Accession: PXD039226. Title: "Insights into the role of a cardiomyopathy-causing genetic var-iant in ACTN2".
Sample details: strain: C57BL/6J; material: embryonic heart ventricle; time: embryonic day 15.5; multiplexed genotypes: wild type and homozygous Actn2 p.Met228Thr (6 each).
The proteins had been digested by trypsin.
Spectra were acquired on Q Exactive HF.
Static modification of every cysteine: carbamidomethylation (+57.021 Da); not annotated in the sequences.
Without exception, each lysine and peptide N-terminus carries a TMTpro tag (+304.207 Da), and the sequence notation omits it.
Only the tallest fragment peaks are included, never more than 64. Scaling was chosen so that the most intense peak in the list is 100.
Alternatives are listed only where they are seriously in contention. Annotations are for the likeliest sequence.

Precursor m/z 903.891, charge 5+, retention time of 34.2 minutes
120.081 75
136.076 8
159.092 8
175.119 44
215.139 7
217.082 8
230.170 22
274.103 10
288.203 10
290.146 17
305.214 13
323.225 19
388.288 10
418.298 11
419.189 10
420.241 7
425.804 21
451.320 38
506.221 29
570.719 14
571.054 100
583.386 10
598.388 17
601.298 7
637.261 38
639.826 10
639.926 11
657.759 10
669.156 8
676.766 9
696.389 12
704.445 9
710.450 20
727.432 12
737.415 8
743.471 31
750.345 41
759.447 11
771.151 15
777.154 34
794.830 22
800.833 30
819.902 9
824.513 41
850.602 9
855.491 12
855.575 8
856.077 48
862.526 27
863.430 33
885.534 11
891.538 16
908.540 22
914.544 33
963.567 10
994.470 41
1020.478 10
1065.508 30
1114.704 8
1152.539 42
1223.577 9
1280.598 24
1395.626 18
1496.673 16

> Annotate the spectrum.
y(1) +R (175.119); y(2) +D (290.146); y(3) +E (419.189); y(4) +S (506.221); y(5) +M (637.261); y(6) +I (750.345); y(7) +L (863.430); y(8) +M (994.470); y(9) +A (1065.508); y(10) +S (1152.539); y(11) +A (1223.577); y(12) +G (1280.598); y(13) +D (1395.626); y(14) +T (1496.673); b(1) +L (418.298); b(2) +K (850.602); b(2)^2 (425.804); b(5)^2 +PAF (583.386); b(6)^2 +I (639.926); b(7)^2 +K (856.077); b(7)^3 (571.054); b(9)^3 +PY (657.759); b(10)^3 +G (676.766); b(11)^3 +T (710.450); b(12)^2 +V (1114.704); b(12)^3 (743.471); b(13)^3 +T (777.154); b(14)^3 +A (800.833); b(15)^3 +A (824.513); b(16)^3 +N (862.526); b(17)^3 +S (891.538); LT internal (215.139); TD internal (217.082); TDG internal (274.103); F immonium (120.081); Y immonium (136.076); cleaved tag (305.214)

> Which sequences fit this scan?
LKPAFIKPYGTVTAANSSFLTDGASAMLIMSEDR (near certain)

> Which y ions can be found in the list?
y1, y2, y3, y4, y5, y6, y7, y8, y9, y10, y11, y12, y13 and y14.

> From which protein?
Trifunctional enzyme subunit beta, mitochondrial (Hadhb, Q99JY0), residues 293 to 326.